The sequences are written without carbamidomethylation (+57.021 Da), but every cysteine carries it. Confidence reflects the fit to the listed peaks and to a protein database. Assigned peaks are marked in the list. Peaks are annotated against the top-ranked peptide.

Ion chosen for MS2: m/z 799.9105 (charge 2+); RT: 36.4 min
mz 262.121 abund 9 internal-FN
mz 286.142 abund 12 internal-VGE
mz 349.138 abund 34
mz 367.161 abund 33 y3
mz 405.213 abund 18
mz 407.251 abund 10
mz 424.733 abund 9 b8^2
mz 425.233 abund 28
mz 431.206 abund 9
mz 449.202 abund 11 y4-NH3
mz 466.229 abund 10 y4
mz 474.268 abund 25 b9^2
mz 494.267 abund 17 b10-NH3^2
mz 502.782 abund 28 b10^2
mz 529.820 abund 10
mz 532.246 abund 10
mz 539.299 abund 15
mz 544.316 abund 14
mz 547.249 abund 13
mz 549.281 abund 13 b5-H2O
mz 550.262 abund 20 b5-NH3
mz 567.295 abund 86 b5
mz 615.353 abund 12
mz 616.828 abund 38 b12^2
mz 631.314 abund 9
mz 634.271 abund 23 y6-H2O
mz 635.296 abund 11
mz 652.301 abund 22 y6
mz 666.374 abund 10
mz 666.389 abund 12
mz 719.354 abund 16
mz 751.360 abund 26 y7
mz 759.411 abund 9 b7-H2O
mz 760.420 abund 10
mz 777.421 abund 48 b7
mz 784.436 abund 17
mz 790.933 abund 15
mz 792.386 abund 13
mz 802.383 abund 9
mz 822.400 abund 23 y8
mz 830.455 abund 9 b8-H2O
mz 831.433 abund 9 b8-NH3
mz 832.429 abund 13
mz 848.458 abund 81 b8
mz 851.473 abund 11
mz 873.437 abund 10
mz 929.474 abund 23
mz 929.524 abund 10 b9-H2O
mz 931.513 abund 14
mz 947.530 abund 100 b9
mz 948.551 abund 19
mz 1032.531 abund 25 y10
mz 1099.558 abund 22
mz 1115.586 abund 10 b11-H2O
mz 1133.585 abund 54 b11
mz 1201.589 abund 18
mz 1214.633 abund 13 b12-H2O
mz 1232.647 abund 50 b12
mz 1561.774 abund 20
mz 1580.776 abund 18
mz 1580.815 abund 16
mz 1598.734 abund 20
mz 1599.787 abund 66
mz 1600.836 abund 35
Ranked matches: {"QHTVTPIAVGEVFNS": 0.90, "QHVTTPIAVGEVFNS": 0.05}
The peaks leave doubt about the order of one residue pair.
Elemental formula: C71H111N19O23
Theoretical neutral mass: 1597.8100 Da
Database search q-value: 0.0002
Source protein: Starvation-sensing protein RspA (rspA, P38104)
Specificity: one end was not made by the enzyme
Order not fixed by the main ion series: Q1-T5, P6-I7, F13-S15

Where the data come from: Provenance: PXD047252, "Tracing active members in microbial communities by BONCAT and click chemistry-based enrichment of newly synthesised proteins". Species in the dataset: Saccharomyces cerevisiae and Escherichia coli str. K-12 substr. W3110. Sample conditions: extract: newly synthesised protein eluate (amino acid-blocked streptavidin beads). Protein digestion was performed with trypsin. Note that the instrument was Bruker Daltonics timsTOF series.